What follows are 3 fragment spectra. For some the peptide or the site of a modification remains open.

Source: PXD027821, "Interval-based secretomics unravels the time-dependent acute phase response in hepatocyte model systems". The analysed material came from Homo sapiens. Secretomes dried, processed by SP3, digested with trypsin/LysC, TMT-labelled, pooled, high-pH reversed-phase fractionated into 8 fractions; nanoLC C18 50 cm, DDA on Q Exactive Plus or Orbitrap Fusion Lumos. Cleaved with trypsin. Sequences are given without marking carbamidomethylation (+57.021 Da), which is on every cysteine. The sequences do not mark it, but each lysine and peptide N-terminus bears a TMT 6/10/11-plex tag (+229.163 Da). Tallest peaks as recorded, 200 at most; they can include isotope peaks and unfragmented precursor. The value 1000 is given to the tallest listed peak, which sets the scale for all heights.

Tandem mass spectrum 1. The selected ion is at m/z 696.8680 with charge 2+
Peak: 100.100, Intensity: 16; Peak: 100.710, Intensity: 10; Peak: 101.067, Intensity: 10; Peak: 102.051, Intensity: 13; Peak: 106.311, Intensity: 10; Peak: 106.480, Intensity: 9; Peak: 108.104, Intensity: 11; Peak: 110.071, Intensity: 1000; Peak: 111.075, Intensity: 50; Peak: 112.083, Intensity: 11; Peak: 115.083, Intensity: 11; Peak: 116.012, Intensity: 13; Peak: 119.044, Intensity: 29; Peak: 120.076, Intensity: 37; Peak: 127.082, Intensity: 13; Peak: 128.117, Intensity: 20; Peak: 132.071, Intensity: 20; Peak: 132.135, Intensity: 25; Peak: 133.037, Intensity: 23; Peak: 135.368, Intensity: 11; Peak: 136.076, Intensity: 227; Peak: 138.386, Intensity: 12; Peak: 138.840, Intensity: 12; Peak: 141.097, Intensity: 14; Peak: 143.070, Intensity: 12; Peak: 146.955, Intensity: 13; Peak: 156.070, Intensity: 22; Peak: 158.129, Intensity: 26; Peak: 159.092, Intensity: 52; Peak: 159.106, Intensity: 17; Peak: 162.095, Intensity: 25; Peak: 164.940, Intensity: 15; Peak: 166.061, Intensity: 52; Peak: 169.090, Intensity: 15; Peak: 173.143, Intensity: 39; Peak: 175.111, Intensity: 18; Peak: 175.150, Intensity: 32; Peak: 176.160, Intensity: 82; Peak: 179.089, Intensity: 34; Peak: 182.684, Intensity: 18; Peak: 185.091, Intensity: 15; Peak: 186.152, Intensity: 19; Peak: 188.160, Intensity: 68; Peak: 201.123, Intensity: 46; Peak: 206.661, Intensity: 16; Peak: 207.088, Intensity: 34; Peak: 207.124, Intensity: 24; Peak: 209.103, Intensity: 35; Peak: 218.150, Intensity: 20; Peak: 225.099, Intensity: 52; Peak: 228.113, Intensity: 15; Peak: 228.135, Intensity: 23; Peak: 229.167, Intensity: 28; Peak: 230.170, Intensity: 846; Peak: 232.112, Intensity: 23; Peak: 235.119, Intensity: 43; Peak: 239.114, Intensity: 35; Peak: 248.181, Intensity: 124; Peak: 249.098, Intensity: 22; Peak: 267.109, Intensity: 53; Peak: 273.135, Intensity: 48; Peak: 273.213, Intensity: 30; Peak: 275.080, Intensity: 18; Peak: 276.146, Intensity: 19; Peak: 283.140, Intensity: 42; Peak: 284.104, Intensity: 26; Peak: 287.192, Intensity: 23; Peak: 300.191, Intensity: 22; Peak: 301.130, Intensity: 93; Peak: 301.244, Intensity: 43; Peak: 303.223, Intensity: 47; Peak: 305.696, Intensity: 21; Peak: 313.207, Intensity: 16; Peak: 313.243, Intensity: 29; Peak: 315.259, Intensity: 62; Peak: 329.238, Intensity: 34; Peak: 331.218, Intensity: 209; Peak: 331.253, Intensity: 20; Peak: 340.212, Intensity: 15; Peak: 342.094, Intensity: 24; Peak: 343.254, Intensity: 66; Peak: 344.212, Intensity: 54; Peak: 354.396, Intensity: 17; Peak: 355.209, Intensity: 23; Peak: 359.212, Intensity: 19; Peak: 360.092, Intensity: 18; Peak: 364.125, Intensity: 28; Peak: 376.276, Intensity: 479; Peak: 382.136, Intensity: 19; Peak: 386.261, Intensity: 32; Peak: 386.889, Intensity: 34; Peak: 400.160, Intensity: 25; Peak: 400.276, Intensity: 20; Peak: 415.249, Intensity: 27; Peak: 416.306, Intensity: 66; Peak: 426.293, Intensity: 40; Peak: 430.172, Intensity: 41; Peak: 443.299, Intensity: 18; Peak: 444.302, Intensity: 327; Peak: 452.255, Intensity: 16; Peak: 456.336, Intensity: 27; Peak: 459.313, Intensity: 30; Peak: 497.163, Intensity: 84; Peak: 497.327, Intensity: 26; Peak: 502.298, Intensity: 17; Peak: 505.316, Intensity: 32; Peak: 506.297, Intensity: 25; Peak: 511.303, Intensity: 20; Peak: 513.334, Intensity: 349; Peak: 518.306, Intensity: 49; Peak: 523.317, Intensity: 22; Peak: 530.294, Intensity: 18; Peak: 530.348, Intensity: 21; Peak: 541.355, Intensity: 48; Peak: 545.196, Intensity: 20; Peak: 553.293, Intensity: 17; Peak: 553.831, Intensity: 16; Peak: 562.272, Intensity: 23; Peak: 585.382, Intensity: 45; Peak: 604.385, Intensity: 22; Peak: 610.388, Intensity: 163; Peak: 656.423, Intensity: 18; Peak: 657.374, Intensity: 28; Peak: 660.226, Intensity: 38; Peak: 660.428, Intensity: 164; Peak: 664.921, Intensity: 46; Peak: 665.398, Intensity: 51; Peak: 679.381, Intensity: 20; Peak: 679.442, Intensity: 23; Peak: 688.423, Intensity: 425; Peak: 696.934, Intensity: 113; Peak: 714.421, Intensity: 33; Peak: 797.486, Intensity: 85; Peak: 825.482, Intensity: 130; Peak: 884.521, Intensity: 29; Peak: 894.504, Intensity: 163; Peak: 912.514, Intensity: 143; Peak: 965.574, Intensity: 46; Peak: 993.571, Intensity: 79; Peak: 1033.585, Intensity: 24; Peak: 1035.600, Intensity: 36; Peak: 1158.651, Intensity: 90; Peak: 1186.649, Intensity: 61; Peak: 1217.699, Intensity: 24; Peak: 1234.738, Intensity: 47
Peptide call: unknown

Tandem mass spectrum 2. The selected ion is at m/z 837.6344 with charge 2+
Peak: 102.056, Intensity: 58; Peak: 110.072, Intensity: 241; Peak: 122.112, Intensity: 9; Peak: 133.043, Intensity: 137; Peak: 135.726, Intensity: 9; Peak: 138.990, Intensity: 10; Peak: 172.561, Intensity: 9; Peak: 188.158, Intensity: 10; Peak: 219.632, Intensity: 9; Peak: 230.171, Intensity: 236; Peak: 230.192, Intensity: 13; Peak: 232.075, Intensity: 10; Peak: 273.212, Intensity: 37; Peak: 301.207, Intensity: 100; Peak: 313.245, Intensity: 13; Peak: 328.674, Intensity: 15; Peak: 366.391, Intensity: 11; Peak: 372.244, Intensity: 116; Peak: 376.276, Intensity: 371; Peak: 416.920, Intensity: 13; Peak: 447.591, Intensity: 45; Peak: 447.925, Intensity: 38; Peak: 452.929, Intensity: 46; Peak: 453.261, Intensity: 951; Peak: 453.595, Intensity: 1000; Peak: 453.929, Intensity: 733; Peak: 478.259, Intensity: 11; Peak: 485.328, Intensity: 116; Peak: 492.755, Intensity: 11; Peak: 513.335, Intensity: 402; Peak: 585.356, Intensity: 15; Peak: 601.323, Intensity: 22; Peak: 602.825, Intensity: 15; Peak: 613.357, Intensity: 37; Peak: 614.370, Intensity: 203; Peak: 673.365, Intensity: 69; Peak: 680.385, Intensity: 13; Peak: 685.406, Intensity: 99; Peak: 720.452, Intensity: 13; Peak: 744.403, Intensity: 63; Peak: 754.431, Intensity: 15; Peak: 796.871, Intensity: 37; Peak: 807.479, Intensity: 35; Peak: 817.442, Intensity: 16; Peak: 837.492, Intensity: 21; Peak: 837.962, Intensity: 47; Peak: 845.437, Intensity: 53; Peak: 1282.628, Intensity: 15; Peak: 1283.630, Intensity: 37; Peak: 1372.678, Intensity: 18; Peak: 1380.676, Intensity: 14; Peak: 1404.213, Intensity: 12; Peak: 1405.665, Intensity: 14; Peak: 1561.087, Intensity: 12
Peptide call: unidentified

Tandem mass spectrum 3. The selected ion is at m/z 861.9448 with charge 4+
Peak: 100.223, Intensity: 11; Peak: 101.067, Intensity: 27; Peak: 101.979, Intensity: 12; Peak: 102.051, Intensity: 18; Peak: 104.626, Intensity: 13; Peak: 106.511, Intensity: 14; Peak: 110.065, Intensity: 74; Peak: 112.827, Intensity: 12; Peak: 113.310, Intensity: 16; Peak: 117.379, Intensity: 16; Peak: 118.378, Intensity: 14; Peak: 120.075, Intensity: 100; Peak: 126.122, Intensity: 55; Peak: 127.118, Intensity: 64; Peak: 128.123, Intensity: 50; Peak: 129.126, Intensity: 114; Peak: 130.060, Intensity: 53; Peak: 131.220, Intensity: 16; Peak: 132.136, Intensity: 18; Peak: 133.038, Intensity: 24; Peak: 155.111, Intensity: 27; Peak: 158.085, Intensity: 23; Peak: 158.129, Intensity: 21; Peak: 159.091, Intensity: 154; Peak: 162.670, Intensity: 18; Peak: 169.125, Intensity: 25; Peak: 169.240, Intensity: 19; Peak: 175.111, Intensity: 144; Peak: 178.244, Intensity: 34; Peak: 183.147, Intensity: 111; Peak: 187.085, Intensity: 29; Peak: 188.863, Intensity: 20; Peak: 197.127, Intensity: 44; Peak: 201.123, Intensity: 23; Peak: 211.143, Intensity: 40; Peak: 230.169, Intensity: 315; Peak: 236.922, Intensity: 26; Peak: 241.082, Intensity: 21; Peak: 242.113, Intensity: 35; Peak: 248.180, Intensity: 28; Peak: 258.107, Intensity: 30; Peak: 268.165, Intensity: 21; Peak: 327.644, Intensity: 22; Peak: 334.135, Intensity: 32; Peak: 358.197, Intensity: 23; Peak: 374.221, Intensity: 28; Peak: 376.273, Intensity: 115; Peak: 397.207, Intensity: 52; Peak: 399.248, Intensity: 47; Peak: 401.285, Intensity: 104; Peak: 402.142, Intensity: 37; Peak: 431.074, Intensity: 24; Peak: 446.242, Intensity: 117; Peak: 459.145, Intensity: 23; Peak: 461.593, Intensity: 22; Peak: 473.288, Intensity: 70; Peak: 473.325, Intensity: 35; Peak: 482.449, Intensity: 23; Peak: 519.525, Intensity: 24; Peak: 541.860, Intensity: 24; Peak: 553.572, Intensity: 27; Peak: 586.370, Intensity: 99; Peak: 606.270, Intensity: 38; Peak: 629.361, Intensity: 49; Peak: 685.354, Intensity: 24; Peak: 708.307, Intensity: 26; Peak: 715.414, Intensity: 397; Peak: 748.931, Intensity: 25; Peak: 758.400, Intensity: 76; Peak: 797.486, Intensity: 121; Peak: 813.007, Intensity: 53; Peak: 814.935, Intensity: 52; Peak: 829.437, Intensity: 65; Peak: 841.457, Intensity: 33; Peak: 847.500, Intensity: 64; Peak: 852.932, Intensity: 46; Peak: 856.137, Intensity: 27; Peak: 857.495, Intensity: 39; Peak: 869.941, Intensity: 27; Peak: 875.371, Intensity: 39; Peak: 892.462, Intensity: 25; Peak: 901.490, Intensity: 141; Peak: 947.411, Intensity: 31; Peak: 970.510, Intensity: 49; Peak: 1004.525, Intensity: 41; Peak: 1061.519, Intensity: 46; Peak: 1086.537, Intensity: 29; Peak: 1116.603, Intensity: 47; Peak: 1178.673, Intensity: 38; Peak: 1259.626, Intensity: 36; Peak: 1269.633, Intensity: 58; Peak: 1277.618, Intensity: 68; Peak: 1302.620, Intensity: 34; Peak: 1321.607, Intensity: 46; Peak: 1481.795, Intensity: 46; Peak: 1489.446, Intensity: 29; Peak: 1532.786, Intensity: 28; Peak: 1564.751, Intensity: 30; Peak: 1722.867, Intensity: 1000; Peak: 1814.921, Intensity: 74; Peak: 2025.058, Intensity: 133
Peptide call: unknown